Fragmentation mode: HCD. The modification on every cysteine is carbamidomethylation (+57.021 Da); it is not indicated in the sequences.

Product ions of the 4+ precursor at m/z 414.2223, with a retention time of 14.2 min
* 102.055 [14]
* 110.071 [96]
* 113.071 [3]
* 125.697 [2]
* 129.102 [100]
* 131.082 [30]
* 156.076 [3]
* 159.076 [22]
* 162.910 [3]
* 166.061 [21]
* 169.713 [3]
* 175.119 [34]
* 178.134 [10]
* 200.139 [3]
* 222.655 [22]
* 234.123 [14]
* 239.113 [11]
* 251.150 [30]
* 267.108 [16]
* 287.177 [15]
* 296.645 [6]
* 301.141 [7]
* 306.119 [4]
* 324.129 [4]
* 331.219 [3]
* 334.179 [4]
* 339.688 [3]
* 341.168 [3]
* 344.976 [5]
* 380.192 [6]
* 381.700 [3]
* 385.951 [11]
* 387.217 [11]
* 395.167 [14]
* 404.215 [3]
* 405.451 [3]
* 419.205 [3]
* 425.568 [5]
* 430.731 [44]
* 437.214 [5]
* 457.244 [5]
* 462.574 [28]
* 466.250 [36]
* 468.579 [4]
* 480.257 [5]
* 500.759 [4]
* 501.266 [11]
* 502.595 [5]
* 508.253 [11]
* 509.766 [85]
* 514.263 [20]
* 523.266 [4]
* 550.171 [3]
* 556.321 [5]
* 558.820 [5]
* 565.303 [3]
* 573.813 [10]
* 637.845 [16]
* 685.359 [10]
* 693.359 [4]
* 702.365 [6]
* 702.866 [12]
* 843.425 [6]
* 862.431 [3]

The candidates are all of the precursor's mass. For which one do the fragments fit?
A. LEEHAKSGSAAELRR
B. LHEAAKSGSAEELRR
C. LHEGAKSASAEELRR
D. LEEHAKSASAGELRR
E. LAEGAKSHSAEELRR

C, LHEGAKSASAEELRR. Number of matched b and y ions: 5 for A, 13 for B, 18 for C, 5 for D and 7 for E.

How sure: confident
Peak annotations: 102.055 = E immonium; 110.071 = H immonium; 131.082 = internal SA-CO; 159.076 = internal SA; 175.119 = y1; 200.139 = internal AK; 222.655 = y3^2+; 239.113 = internal HE-CO; 251.150 = b2; 267.108 = internal HE; 287.177 = y4^2+; 306.119 = internal HEG-H2O; 324.129 = internal HEG; 331.219 = y2; 380.192 = b3; 385.951 = y14^4+; 387.217 = y6^2+; 395.167 = internal HEGA; 419.205 = b4-H2O; 425.568 = y12^3+; 430.731 = y7^2+; 437.214 = b4; 457.244 = y8-H2O^2+; 466.250 = y8^2+; 468.579 = y13^3+; 480.257 = a5; 500.759 = y9-H2O^2+; 508.253 = b5; 509.766 = y9^2+; 514.263 = y14^3+; 556.321 = y4-NH3; 565.303 = y10-NH3^2+; 573.813 = y10^2+; 637.845 = y12^2+; 685.359 = y5-NH3; 693.359 = y13-H2O^2+; 702.365 = y13^2+; 843.425 = y7-NH3